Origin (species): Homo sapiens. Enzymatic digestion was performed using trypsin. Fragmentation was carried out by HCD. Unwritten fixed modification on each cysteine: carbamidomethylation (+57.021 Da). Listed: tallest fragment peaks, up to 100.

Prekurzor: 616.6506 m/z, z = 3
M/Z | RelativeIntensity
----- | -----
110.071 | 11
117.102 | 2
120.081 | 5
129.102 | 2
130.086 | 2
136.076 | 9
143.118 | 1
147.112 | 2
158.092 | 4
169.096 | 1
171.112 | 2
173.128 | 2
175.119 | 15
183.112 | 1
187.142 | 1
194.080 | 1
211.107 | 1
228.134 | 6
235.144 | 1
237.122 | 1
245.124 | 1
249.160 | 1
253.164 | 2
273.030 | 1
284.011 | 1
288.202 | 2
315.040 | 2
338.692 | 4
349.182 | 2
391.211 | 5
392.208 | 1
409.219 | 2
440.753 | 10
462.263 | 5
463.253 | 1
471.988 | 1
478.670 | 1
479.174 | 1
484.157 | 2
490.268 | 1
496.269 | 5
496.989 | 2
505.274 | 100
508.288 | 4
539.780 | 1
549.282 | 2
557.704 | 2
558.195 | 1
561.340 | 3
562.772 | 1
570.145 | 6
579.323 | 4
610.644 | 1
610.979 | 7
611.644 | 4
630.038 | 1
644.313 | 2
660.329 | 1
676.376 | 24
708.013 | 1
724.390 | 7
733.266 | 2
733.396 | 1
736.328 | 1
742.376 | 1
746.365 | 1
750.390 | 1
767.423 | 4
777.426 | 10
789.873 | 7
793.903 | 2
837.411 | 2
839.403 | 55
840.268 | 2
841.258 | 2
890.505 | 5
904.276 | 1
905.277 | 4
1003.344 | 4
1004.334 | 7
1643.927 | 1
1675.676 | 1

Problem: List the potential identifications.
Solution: IRSGYFDERYVLSSR (99%)

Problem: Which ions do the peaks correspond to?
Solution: 175.119 y1; 349.182 y3; 462.263 y4; 561.340 y5; 440.753 y7++; 505.274 y8++; 746.365 y12++; 789.873 y13++; 724.390 b6; 839.403 b7; 562.772 b9++; 644.313 b10++; 750.390 b12++; 793.903 b13++; 837.411 b14++; 158.092 y1-NH3; 245.124 y2-NH3; 496.269 y8-H2O++; 253.164 b2-NH3; 610.644 precursor-H2O+++; 610.979 precursor-NH3+++; 463.253 internal-YVLS; 120.081 imm. F; 136.076 imm. Y